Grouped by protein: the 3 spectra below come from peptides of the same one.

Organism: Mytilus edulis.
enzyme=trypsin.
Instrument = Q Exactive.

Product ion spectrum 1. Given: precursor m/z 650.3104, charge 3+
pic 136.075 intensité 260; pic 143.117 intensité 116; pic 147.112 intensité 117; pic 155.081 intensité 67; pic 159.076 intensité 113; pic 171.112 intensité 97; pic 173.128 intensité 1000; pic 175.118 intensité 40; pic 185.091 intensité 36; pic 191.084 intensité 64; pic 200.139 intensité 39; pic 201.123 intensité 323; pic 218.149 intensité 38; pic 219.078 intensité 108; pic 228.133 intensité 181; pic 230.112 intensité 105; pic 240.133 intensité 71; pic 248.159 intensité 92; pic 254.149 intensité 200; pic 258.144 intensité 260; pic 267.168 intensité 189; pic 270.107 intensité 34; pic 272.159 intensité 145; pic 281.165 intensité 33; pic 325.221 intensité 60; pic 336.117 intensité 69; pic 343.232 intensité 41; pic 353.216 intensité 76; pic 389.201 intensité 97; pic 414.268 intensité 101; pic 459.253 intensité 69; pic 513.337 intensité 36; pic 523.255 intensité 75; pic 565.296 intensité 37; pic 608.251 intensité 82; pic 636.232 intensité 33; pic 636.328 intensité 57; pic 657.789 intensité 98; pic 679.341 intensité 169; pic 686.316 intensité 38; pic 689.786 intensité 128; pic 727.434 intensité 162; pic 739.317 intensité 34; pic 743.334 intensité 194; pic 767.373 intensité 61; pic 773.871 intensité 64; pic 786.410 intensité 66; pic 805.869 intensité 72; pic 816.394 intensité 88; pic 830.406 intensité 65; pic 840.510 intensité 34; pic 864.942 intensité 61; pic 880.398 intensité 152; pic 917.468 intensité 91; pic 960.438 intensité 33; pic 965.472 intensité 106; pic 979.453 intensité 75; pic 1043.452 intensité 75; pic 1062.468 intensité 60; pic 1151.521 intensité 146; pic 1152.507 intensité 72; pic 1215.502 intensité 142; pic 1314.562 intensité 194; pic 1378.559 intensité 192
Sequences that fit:
- TVGLTVYGDYHGYSAM[Oxidation]AK - secure
Annotated peaks: 136.075 imm Y, 143.117 internal-GL-CO, 147.112 y1, 159.076 internal-SA, 171.112 internal-GL, 173.128 a2, 191.084 internal-AM[Oxidation]-CO, 200.139 y2-H2O, 201.123 b2, 218.149 y2, 219.078 internal-AM[Oxidation], 240.133 b3-H2O, 254.149 internal-GLT-H2O, 258.144 b3, 272.159 internal-GLT, 336.117 internal-YGD, 353.216 b4-H2O, 459.253 y5-CH4SO, 523.255 y5, 608.251 y11 2+, 657.789 y12-CH4SO 2+, 679.341 y7-CH4SO, 686.316 y6, 689.786 y12 2+, 739.317 y13 2+, 743.334 y7, 816.394 y8-CH4SO, 880.398 y8, 979.453 y9-CH4SO, 1043.452 y9, 1215.502 y11, 1314.562 y12-CH4SO, 1378.559 y12

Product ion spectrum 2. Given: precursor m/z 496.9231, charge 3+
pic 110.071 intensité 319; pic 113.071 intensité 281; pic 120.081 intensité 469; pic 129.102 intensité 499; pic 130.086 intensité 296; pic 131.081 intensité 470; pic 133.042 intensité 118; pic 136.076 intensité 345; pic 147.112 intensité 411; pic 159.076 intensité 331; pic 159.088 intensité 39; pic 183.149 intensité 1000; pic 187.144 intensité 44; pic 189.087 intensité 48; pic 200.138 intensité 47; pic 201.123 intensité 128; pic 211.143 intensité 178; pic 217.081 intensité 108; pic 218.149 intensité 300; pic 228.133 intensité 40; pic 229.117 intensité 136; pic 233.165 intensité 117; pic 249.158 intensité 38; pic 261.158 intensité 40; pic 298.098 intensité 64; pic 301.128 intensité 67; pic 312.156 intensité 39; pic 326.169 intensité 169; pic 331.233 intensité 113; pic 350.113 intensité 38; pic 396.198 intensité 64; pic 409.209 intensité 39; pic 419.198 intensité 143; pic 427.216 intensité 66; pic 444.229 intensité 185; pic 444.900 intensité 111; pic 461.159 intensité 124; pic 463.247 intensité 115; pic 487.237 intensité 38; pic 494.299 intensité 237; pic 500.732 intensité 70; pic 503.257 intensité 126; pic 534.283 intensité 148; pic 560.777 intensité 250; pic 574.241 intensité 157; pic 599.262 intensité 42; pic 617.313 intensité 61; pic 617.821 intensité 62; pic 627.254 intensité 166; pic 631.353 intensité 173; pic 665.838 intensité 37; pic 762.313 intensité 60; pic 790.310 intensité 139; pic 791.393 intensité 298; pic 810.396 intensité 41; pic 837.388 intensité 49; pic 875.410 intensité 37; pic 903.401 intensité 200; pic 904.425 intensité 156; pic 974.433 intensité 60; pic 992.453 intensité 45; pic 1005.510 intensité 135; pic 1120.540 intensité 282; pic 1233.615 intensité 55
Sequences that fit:
- GTPIDTLC[Carbamidomethyl]HYLAK - secure
Annotated peaks: 110.071 imm H, 129.102 y1-H2O, 130.086 y1-NH3, 131.081 a2, 133.042 imm C(cam), 136.076 imm Y, 147.112 y1, 159.076 b2, 183.149 internal-PI-CO, 189.087 internal-DT-CO, 200.138 y2-H2O, 201.123 y2-NH3, 211.143 internal-PI, 217.081 internal-DT, 218.149 y2, 228.133 a3, 229.117 internal-ID, 298.098 internal-C[Carbamidomethyl]H, 301.128 internal-HY, 326.169 internal-PID, 331.233 y3, 396.198 y6 2+, 427.216 internal-TPID, 444.229 y7-NH3 2+, 461.159 internal-C[Carbamidomethyl]HY, 494.299 y4, 503.257 y8 2+, 560.777 y9 2+, 574.241 internal-LC[Carbamidomethyl]HY, 617.313 y10 2+, 631.353 y5, 665.838 y11 2+, 791.393 y6, 1005.510 y8, 1120.540 y9, 1233.615 y10

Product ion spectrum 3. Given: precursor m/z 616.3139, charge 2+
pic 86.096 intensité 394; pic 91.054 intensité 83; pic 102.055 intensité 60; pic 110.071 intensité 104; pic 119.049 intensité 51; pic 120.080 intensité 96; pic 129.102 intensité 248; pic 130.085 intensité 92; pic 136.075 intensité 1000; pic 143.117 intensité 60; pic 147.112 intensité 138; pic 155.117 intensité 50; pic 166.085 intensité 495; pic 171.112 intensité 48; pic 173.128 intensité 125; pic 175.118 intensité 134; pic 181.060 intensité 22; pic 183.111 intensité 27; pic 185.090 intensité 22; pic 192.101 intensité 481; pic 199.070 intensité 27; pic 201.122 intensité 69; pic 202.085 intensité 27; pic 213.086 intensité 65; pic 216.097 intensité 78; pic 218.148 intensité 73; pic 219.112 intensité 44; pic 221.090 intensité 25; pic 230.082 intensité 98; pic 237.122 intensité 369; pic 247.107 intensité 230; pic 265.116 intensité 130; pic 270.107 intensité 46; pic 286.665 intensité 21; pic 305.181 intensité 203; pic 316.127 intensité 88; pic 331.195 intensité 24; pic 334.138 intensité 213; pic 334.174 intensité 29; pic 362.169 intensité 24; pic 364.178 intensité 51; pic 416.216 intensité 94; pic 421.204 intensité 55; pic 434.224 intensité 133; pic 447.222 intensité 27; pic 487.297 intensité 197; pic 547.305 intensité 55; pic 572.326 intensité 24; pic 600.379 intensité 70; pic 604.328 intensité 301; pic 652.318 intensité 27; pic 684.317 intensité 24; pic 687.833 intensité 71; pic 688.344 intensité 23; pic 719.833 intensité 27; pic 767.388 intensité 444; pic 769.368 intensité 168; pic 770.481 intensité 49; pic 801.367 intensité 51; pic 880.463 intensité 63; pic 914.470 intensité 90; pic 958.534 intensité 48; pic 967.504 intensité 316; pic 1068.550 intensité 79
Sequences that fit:
- YTSLYGIESAK - secure
Annotated peaks: 86.096 imm L/I, 102.055 imm E, 129.102 y1-H2O, 130.085 y1-NH3, 136.075 imm Y, 143.117 internal-GI-CO, 147.112 y1, 171.112 internal-GI, 201.122 y2-NH3, 218.148 y2, 221.090 internal-YG, 237.122 a2, 247.107 b2-H2O, 265.116 b2, 305.181 y3, 334.138 b3-H2O, 334.174 internal-LYG, 416.216 y4-H2O, 421.204 internal-SLYG, 434.224 y4, 447.222 b4-H2O, 547.305 y5, 604.328 y6, 767.388 y7, 967.504 y9, 1068.550 y10

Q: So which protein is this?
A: AASS (MEDL_1587, A0A8S3PRE3).

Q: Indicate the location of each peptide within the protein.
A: YTSLYGIESAK (719-729), GTPIDTLCHYLAK (823-835), TVGLTVYGDYHGYSAMAK (866-883).

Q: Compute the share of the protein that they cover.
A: The protein has 939 residues and they cover 42 of them (4%).